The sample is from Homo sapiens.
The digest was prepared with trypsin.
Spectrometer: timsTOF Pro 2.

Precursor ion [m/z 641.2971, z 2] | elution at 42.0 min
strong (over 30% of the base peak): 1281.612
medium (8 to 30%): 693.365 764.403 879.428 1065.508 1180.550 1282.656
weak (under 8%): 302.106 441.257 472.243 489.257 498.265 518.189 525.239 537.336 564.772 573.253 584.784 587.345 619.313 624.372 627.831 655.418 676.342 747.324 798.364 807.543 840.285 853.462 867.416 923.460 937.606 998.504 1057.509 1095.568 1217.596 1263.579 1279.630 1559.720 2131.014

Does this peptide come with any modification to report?
None to report.

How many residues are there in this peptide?
A total of 11 residues.

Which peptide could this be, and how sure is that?
  TDWDAGFKEGR (confident)

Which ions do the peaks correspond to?
518.189: b4, 619.313: y5-NH3, 676.342: y6-NH3, 693.365: y6, 764.403: y7, 879.428: y8, 1065.508: y9